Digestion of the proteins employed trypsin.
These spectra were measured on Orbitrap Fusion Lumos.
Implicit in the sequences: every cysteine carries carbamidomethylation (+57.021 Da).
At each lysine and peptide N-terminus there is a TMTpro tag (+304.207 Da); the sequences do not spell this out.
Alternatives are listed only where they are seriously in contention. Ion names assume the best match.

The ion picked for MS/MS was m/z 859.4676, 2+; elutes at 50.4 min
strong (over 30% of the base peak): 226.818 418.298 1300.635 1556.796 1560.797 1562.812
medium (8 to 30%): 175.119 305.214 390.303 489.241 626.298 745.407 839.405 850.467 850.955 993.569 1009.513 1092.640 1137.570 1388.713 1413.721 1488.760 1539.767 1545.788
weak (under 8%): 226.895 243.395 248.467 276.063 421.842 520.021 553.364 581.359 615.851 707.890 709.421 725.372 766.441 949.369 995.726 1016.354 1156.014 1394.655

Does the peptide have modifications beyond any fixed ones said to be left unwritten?
No reportable modification.

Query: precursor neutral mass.
It comes to 1716.921 Da, via (m/z − 1.00728) × 2.

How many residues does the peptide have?
12 amino acid residues.

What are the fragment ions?
175.119 -> y1; 305.214 -> tag ion; 390.303 -> a1; 418.298 -> b1; 489.241 -> y4; 553.364 -> a2; 581.359 -> b2; 626.298 -> y5; 707.890 -> b10(2+); 709.421 -> b3; 725.372 -> y6; 766.441 -> b4; 839.405 -> y7; 850.467 -> precursor-H2O(2+); 850.955 -> precursor-NH3(2+); 993.569 -> b6; 1009.513 -> y9; 1092.640 -> b7; 1137.570 -> y10; 1300.635 -> y11

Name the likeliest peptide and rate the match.
LYQGINVHNAER - 99%

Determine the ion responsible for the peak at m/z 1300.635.
That's y11 at m/z 1300.635, in other words the last 11 residues (YQGINVHNAER), charge 1+.

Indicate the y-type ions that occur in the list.
y1, y4, y5, y6, y7, y9, y10 and y11.

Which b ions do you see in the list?
b1, b2, b3, b4, b6, b7 and b10.